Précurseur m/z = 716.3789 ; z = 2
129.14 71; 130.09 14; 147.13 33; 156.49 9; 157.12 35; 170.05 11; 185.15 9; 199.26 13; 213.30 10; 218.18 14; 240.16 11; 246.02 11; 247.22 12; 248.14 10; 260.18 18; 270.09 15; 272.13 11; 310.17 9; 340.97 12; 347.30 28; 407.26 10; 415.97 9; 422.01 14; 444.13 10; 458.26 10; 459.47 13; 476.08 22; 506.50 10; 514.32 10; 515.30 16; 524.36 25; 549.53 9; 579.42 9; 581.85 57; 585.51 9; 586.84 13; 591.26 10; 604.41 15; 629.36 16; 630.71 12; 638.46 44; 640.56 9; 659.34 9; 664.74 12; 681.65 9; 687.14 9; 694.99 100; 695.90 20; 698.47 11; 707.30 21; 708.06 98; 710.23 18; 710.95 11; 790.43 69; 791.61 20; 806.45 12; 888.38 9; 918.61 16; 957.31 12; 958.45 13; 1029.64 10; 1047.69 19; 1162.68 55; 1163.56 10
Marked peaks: 147.13 [y1], 260.18 [y2], 347.30 [y3], 476.08 [y4], 604.41 [y5], 790.43 [y6], 918.61 [y7], 1047.69 [y8], 524.36 [y8^2+], 1162.68 [y9], 581.85 [y9^2+], 638.46 [y10^2+], 157.12 [b1], 270.09 [b2], 514.32 [b4], 458.26 [y4-H2O], 129.14 [a1], 707.30 [precursor-H2O^2+], 791.61 [y6 13C], 1163.56 [y9 13C]
Putative peptide: (+43.01)-LIDEKWQESLK 85%; alternatively something unlisted 15%
Theoretical neutral mass: 1430.7405 Da; Precursor mass error: +1.9 ppm; Explained intensity: 47%; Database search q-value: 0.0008

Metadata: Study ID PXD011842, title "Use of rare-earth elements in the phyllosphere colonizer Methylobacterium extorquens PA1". Origin (species): Methylorubrum extorquens PA1. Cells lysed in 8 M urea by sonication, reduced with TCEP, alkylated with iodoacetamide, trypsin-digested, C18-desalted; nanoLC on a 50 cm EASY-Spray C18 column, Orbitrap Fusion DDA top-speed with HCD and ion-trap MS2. Cleavage enzyme: trypsin. Instrument and fragmentation method: Orbitrap Fusion, HCD. The fragment scans are low resolution (about ±0.5 m/z).